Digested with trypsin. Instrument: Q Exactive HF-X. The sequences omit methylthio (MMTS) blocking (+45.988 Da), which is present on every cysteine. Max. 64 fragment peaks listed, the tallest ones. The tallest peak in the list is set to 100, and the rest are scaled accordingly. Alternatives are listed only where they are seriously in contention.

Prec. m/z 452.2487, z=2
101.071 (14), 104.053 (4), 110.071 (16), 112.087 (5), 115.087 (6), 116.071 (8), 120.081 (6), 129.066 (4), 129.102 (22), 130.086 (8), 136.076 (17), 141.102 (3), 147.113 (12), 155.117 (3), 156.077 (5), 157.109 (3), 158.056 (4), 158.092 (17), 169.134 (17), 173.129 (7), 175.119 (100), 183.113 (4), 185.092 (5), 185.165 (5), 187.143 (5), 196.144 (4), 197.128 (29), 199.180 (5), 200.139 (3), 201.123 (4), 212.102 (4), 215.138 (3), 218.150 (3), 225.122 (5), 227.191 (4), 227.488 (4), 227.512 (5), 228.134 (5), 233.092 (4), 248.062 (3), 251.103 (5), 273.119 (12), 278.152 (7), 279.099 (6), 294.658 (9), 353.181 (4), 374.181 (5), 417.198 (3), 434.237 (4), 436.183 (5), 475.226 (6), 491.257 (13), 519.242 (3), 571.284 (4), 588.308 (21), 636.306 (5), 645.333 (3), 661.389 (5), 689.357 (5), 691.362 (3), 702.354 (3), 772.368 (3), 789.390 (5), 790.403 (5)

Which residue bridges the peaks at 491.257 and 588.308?
Measured gap 97.051 versus residue mass 97.053: a match to proline (P).

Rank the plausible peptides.
ITTPGGTTR
Reliability: 0.99

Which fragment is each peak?
175.119 -> y1, 434.237 -> y4, 491.257 -> y5, 588.308 -> y6, 294.658 -> y6(2+), 689.357 -> y7, 790.403 -> y8, 215.138 -> b2, 157.109 -> y1-H2O, 158.092 -> y1-NH3, 571.284 -> y6-NH3, 197.128 -> b2-H2O, 187.143 -> a2, 212.102 -> int(PGG), 112.087 -> immonium R-NH3